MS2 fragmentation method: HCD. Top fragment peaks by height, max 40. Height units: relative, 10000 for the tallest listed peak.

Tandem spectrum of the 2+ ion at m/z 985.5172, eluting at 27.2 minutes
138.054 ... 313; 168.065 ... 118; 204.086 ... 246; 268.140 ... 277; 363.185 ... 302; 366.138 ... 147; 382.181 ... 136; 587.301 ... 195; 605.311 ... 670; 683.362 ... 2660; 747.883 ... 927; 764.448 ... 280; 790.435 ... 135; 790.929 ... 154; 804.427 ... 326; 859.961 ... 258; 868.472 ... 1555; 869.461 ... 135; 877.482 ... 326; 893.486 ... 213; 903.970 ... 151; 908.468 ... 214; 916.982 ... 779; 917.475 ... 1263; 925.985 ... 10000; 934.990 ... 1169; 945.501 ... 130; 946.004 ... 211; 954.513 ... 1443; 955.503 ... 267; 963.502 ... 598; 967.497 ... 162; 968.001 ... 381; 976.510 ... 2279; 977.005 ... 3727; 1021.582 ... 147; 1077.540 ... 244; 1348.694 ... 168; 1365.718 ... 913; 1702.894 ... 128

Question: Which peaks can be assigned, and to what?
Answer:
363.185 → y3
605.311 → y5
1077.540 → y9
1702.894 → y14
268.140 → b2
382.181 → b3
764.448 → b6
893.486 → b7
1021.582 → b8
1365.718 → b11
683.362 → b11(2+)
747.883 → b12(2+)
804.427 → b13(2+)
868.472 → b14(2+)
925.985 → b15(2+)
587.301 → y5-H2O
1348.694 → b11-NH3
859.961 → b14-NH3(2+)
916.982 → b15-H2O(2+)
917.475 → b15-NH3(2+)
976.510 → p-H2O(2+)
977.005 → p-NH3(2+)

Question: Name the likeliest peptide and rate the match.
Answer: [Gln->pyro-Glu]-QRNILREKQTDEIKDT
P(correct): 99%

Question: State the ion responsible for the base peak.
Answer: The peak at m/z 925.985 comes from b15(2+), that is, the first 15 residues (QRNILREKQTDEIKD), charge 2+.